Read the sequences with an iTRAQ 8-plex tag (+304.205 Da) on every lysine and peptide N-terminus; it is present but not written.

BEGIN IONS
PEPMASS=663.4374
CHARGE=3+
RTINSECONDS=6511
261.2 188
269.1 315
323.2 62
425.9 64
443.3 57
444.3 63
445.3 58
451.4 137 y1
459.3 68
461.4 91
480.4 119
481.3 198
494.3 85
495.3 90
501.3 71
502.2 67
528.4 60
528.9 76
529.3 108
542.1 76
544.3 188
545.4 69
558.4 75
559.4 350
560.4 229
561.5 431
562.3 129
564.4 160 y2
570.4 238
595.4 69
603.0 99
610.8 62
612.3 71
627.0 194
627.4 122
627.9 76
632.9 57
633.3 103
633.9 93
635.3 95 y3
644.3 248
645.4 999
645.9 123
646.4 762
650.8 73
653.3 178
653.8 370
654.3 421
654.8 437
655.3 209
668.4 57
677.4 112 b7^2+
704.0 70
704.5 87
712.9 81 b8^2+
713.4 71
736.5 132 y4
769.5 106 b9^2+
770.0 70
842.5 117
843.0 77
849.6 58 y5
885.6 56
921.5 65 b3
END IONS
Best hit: KIAFAITAIK, probability 0.99
Formula: C73[13C]21H162N21[15N]3O21; Theoretical neutral mass: 1987.2962 Da; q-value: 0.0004; Source protein: Small ribosomal subunit protein uS13 (RPS18, P62269); Species: Homo sapiens; Neutral mass: 1987.290 Da; Residues whose order the peaks leave open: K1-A3, F4-A5

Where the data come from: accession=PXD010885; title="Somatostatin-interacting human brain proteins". The sample was obtained from Homo sapiens. Sample details: material: brain frontal lobe extract; clinical group: non-dementia postmortem; extract: streptavidin affinity capture eluate with biotinylated somatostatin peptide baits; mixed baits: SST28, SST14, SST14Δ7–10 control. The sample was digested using trypsin. Peptides were fragmented with CID and the spectra were recorded on Orbitrap Fusion ETD. Fragments were measured at unit resolution, so match them within 0.5 m/z.